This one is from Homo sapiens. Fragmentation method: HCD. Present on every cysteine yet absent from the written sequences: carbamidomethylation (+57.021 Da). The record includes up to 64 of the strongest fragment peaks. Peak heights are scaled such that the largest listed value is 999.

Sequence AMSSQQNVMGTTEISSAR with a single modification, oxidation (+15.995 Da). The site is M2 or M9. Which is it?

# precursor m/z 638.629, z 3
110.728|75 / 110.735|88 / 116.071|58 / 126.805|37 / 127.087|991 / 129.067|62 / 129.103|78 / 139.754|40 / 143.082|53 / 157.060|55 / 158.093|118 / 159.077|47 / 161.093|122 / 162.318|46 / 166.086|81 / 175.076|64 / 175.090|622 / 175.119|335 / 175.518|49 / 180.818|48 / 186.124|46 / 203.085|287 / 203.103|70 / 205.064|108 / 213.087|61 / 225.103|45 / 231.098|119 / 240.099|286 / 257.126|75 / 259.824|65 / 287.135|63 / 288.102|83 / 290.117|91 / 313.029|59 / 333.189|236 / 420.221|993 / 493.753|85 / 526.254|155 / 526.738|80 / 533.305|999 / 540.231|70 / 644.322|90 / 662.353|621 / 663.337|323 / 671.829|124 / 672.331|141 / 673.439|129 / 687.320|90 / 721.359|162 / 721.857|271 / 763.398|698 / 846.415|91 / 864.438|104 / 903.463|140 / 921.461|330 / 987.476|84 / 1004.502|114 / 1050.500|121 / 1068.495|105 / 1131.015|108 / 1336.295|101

The site turns out to be M9: AMSSQQNVM[Oxidation]GTTEISSAR. The modification must be on M9, not on M2, to fit b2 at 203.085, b3 at 290.117 and y10 at 1068.495.

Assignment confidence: 0.99
Annotated peaks: 158.09 = y1-NH3 | 159.08 = internal GT | 175.09 = a2 | 175.12 = y1 | 203.09 = b2 | 203.10 = internal TT | 205.06 = internal M[Oxidation]G | 213.09 = internal TE-H2O | 231.10 = internal TE | 257.13 = internal QQ | 290.12 = b3 | 333.19 = y3 | 420.22 = y4 | 533.31 = y5 | 662.35 = y6 | 763.40 = y7 | 864.44 = y8 | 903.46 = y9-H2O | 921.46 = y9 | 1004.50 = y10-CH4SO | 1050.50 = y10-H2O | 1068.50 = y10